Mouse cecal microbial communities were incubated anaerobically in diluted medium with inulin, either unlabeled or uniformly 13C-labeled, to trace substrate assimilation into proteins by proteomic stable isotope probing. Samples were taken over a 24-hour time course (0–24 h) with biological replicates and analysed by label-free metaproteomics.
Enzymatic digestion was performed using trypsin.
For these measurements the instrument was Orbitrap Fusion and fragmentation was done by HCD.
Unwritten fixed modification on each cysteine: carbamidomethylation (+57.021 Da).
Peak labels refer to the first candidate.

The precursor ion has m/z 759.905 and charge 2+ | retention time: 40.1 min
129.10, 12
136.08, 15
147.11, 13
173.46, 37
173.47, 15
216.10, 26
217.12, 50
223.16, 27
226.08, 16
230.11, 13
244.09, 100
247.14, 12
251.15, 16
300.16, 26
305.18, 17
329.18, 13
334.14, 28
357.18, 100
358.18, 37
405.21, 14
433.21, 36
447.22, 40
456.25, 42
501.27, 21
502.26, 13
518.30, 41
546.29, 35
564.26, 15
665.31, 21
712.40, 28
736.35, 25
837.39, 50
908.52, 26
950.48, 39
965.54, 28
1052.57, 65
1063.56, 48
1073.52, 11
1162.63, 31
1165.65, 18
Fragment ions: 129.10 [y1-H2O] | 147.11 [y1] | 216.10 [a2] | 226.08 [b2-H2O] | 244.09 [b2] | 305.18 [y3] | 329.18 [a3] | 357.18 [b3] | 456.25 [b4] | 564.26 [y6] | 665.31 [y7] | 736.35 [y8] | 837.39 [y9] | 950.48 [y10] | 1063.56 [y11] | 1162.63 [y12]
Call: NEIVILTATSGDTGK [very strong, 99%]
Modified residues: none | Molecular formula: C64H111N17O25 | Calculated mass: 1517.7937 Da | Backbone bonds with an ion: 10 of 14 | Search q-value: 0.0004 | Precursor neutral mass: 1517.795 Da